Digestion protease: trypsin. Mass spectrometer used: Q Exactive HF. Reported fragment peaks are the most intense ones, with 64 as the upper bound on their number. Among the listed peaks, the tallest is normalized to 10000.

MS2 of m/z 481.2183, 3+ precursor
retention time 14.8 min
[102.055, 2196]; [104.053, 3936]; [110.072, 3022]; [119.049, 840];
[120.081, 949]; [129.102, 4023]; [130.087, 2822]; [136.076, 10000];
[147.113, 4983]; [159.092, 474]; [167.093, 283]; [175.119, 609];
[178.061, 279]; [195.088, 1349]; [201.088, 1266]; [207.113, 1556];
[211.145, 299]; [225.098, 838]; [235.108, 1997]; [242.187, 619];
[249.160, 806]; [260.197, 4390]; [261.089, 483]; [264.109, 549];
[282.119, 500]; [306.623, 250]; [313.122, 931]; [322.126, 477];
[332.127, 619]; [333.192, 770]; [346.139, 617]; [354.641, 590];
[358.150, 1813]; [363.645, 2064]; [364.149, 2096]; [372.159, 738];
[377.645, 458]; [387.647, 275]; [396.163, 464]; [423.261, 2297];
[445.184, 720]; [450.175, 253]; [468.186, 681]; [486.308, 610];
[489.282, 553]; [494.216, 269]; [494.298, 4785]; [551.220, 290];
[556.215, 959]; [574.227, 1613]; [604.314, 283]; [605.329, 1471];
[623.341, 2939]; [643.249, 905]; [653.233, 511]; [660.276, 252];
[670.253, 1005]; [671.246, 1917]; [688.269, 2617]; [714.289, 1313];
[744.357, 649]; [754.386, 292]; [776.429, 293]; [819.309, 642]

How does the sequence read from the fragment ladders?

Precursor neutral mass is 1440.633 Da (m/z 481.2183, charge state 3+).

With water plus a proton (19.018) as the starting point, the y ladder from the C-terminus reads:
y1 147.113: +128.095 = K
y2 260.197: +113.084 = L/I
y3 423.261: +163.064 = Y
y4 494.298: +71.037 = A
y5 623.341: +129.043 = E
y6 754.386: +131.045 = M
The gap from the last y ion to the whole peptide (MH+) is 687.25, which corresponds to an unread stretch

We read the b series from the N-terminus, starting from a proton (1.007):
b(n) 358.150: +357.143 = an unread stretch
b(n) 445.184: +87.034 = S
b(n) 574.227: +129.043 = E
b(n) 688.269: +114.042 = N
b(n) 819.309: +131.040 = M

Result: {357.143}SENMEAYLK, incomplete where a mass is shown. L stands for leucine or isoleucine, which have the same mass.

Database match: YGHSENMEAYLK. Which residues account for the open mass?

YGH accounts for the 357.143 gap (calc. 357.144).
Total: 1440.634 Da calculated, 1440.633 Da from the precursor.

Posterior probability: 0.99
Annotated peaks:
imm(E)	102.055
imm(M)	104.053
imm(H)	110.072
y1-H2O	129.102
y1-NH3	130.087
imm(Y)	136.076
y1	147.113
internal GH-CO	167.093
internal GH	195.088
internal EA	201.088
internal AY-CO	207.113
internal HS	225.098
internal AY	235.108
y2-H2O	242.187
y2	260.197
internal ME	261.089
internal GHS-H2O	264.109
internal GHS	282.119
internal MEA	332.127
internal EAY-H2O	346.139
b3	358.150
internal EAY	364.149
y3	423.261
b4	445.184
internal HSEN	468.186
y4	494.298
b5-H2O	556.215
b5	574.227
y5-H2O	605.329
y5	623.341
a6	660.276
b6-H2O	670.253
b6-NH3	671.246
b6	688.269
y6	754.386
b7	819.309